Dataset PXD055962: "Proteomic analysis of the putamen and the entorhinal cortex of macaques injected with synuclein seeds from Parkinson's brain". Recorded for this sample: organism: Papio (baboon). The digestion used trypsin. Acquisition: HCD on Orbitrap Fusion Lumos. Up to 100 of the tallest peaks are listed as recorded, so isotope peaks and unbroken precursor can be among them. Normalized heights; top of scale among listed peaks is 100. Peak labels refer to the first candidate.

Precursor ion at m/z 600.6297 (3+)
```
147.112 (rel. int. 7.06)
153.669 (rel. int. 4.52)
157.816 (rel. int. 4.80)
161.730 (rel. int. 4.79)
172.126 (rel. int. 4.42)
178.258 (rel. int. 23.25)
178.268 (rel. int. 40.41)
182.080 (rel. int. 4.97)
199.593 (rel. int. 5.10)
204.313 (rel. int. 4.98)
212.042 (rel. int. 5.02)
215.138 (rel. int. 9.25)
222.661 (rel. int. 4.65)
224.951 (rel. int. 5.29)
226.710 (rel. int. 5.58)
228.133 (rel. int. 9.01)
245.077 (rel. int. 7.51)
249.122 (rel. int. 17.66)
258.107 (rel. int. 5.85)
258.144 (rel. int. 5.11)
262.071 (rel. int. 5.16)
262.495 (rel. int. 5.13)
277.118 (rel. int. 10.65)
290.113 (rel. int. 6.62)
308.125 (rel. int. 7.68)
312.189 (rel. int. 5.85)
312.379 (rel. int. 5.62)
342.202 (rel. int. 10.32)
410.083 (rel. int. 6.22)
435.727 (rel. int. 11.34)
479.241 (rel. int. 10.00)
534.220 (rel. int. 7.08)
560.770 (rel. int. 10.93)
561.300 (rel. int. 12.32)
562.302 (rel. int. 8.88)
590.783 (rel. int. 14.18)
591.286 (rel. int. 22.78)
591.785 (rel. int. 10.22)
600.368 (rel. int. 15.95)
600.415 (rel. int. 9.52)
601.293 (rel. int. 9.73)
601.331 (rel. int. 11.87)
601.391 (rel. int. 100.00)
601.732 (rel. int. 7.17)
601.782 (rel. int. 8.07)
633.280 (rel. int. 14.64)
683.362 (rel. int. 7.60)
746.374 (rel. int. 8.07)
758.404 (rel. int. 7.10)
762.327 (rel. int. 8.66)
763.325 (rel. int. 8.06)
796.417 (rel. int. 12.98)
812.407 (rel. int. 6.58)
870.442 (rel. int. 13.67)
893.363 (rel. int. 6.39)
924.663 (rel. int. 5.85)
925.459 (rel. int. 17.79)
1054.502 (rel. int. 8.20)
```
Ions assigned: 147.11 [y_1 +K], 561.30 [y_5], 746.37 [y_7 +NA], 312.19 [b_3 +TPI], 683.36 [b_6 +IEE], 812.41 [b_7 +E], 1054.50 [b_9 +QN], 258.14 [y_2-NH3], 562.30 [y_5 iso1]
Match: TPIIEEEQNNAANTQK [90%]
Mods: none
Chemical formula: C74H122N22O30
Calculated mass: 1798.8697 Da
Intensity explained: 11%
Bonds covered: 6 of 15
Neutral mass: 1798.867 Da